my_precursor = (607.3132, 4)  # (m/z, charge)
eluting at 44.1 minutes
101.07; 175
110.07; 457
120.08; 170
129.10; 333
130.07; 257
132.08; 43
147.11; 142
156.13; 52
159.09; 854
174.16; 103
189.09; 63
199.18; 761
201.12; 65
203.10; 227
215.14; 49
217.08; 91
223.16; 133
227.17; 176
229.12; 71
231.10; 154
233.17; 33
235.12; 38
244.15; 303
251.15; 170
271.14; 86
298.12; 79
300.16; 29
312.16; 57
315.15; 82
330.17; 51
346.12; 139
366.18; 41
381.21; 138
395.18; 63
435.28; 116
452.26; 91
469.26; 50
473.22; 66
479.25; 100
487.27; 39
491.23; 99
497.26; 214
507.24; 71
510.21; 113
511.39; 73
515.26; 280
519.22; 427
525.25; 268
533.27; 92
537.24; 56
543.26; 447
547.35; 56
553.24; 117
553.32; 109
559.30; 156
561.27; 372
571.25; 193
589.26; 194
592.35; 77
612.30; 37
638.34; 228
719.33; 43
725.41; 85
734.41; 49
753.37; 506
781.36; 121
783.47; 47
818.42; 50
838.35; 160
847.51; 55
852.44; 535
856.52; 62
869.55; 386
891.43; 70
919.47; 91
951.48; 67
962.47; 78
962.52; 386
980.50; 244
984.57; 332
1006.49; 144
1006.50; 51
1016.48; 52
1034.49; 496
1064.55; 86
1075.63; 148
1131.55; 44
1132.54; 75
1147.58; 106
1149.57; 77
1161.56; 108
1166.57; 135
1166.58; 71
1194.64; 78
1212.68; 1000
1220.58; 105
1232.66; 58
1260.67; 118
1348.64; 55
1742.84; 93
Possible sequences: {"LIDTLQGHEGPVWQVDWAHPK": "99%"}
PTMs: none; Chemical formula: C112H164N30O31; Calculated monoisotopic mass: 2425.2179 Da; Precursor error: +2.4 ppm; Share of listed intensity explained: 31%; Backbone bonds with an ion: 10 of 20; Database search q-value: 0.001; Precursor neutral mass: 2425.224 Da
Fragment ions: 147.11: y1, 452.26: y4, 638.34: y5, 753.37: y6, 852.44: y7, 980.50: y8, 1166.57: y9, 1742.84: y15, 227.17: b2, 1064.55: b10, 1260.67: b12, 962.47: y8-H2O, 1131.55: b20-H2O 2+, 199.18: a2, 1232.66: a12, 312.16: internal-IDT-H2O, 330.17: internal-IDT, 395.18: internal-WAH, 510.21: internal-DWAH, 101.07: imm. Q, 110.07: imm. H, 159.09: imm. W

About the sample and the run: Digestion of the proteins employed trypsin.